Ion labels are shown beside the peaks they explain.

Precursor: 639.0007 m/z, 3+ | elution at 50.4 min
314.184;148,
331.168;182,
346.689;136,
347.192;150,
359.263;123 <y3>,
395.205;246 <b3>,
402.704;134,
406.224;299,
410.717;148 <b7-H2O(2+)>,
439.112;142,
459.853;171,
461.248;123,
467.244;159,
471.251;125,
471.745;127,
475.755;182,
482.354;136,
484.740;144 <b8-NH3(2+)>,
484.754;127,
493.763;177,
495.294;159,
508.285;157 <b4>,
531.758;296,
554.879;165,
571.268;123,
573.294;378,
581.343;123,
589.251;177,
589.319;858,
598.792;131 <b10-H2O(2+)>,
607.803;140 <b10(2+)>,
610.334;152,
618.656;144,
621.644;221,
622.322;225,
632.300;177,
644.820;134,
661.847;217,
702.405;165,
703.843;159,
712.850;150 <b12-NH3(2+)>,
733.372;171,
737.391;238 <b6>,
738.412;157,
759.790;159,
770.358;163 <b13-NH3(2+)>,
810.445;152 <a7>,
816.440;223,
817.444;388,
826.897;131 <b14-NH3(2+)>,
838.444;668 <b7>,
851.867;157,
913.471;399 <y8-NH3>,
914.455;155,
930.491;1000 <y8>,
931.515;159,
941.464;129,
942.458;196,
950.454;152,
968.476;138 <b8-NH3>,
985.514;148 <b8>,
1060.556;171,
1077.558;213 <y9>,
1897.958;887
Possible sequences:
#1 KEHITQTFDNINDLVK, 0.90
Chemical formula: C84H135N23O28
Calculated mass: 1913.9847 Da
Mass error: -2.3 ppm
Matched intensity: 32%
Bond coverage: 7 of 15
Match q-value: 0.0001
Source protein: Complement C3 (A0A674B3H0)
Position in protein: 428-443
Observed mass: 1913.980 Da
Stretches of unproven order: K1-H3, T5-Q6, D9-N10, I11-D13, L14-K16

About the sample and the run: Protein digestion was performed with trypsin. Run on timsTOF Pro.